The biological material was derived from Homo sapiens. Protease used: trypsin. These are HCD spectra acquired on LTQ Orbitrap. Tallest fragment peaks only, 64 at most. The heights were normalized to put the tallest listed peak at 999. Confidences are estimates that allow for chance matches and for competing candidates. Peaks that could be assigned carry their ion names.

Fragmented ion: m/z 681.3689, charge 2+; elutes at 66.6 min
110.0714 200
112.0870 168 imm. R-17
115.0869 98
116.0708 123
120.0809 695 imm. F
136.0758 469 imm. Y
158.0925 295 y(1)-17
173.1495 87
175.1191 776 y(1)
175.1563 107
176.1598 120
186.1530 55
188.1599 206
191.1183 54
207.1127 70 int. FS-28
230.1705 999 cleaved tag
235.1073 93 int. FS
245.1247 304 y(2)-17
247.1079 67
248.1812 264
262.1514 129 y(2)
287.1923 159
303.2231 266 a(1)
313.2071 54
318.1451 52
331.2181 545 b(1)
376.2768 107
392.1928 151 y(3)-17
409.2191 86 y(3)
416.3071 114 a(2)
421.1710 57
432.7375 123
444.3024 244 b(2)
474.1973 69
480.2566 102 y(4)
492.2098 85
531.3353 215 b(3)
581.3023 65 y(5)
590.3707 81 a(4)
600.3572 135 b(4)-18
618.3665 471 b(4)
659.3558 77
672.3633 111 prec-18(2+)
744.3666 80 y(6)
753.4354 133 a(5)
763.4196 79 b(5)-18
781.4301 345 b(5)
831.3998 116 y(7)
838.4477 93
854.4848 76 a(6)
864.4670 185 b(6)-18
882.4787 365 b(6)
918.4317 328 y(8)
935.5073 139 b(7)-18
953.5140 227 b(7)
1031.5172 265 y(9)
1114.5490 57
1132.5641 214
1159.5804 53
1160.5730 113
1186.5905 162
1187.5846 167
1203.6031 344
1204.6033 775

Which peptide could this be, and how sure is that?
(+229.16)-TISSYTAFSR
ID confidence: 99%

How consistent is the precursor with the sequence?
Error +3.1 ppm vs. calculated m/z 681.3668.

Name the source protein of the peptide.
Pre-mRNA-processing-splicing factor 8 (PRPF8, Q6P2Q9), residues 1926 to 1935.

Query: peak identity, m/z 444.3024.
The peak at m/z 444.3024 is assigned to b(2), which represents the first 2 residues (TI), charge 1+.

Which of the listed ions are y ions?
y1, y2, y3, y4, y5, y6, y7, y8 and y9.